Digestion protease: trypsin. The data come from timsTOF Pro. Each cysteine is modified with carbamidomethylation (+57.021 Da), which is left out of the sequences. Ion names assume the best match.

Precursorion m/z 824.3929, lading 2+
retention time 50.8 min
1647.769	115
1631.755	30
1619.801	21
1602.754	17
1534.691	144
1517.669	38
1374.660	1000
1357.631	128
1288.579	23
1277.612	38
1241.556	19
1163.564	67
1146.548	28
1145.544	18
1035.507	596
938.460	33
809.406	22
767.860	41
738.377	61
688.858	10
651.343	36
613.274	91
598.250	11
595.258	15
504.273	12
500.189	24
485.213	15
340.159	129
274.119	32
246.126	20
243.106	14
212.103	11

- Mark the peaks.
  PN internal at 212.103, NQ internal at 243.106, a2 at 246.126, b2 at 274.119, PNQ internal at 340.159, b4 at 485.213, CPNQ internal at 500.189, y4 at 504.273, b5-H2O at 595.258, b5 at 613.274, y5 at 651.343, y6 at 738.377, y13++ at 767.860, y7 at 809.406, y8 at 938.460, y9 at 1035.507, y10-H2O at 1145.544, y10-NH3 at 1146.548, y10 at 1163.564, y11 at 1277.612, y12-NH3 at 1357.631, y12 at 1374.660, y13-NH3 at 1517.669, y13 at 1534.691, prec at 1647.769

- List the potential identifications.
  LCPNQPEASFSLER (99%)

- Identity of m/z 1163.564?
  The peak at m/z 1163.564 comes from y10, that is, the last 10 residues (QPEASFSLER), charge 1+.

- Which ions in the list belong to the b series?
  b2, b4 and b5.

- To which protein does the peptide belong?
  Myelin regulatory factor (LOC113080822, A0A6P6NJL2, Carassius auratus), residues 977 to 990; number of other genes with the same peptide: 1.